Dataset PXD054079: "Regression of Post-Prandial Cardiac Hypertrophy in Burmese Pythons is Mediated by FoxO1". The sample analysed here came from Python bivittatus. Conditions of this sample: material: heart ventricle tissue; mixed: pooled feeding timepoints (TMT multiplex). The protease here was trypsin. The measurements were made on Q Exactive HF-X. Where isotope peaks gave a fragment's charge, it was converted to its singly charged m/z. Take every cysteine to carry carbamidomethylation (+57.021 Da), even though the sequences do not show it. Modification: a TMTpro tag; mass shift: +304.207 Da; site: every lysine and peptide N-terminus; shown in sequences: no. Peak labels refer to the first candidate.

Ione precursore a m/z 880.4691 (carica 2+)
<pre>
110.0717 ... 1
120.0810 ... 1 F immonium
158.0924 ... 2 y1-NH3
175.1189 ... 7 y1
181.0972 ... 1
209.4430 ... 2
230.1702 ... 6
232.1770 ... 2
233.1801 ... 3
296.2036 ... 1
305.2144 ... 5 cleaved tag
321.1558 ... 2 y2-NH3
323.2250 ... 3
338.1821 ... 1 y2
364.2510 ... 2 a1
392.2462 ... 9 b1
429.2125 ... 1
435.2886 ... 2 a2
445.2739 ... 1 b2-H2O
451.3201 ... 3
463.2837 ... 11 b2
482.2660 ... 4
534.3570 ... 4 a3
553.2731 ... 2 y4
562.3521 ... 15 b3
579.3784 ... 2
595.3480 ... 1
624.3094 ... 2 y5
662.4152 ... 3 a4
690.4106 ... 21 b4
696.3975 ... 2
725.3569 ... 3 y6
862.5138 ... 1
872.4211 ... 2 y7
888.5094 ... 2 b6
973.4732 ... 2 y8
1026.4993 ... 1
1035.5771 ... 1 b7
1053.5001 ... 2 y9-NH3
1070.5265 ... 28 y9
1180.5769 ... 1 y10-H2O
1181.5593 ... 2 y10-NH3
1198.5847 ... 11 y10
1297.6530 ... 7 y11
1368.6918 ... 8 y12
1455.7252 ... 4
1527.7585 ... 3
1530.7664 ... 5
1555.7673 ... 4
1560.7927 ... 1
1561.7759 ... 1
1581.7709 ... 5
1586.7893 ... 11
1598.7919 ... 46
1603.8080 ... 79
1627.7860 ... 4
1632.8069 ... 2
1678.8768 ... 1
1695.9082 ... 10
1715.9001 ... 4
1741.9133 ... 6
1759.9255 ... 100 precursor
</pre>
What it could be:
1) SAVQPTFTASQYR, 99%
Modifications: only the fixed ones
Mass error: +0.6 ppm
Intensity explained: 54%
Cleavages seen: 11 of 12
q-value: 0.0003
From protein: E3 ubiquitin-protein ligase UBR4 (UBR4, A0A9F5IM08)
Protein positions: 3736-3748
Organism: Python bivittatus
Precursor neutral mass: 1758.924 Da
Residues whose order the peaks leave open: S10-Q11